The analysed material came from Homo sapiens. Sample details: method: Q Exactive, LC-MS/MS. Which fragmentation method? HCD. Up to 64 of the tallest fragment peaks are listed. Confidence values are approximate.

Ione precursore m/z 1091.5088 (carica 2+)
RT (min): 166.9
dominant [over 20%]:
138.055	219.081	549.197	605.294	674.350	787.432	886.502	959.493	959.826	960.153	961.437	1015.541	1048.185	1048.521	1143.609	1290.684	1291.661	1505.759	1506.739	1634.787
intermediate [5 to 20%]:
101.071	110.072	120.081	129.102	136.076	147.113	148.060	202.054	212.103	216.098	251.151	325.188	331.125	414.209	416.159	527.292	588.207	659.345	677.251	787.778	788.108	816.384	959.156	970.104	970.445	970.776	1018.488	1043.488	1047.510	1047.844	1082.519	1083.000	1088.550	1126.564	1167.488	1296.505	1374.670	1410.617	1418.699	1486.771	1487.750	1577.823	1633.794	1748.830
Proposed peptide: AM[Oxidation]SQDGASQFQEVIRQELE 99%
Mods: oxidation on M2; Formula: C90H144N26O35S; Matched intensity: 52%; From protein: UTP--glucose-1-phosphate uridylyltransferase (UGP2, Q16851); Protein positions: 11-29; Organism: Homo sapiens; Measured neutral mass: 2181.003 Da
Peak identities:
Imm-Q	101.071
Imm-F	120.081
y1	148.060
internal SQ	216.098
b2	219.081
internal SQD	331.125
internal RQE	414.209
b4-18	416.159
internal IRQE	527.292
b5	549.197
b6-18	588.207
y5	674.350
b7	677.251
y6	787.432
y7	886.502
b17(2+)	961.437
y8	1015.541
parent-18(2+)	1082.519
parent-17(2+)	1083.000
y9-17	1126.564
y9	1143.609
b11	1167.488
y10	1290.684
b12	1296.505
y12-18	1487.750
y12	1505.759
y14	1633.794
y14 isotope	1634.787
y15	1748.830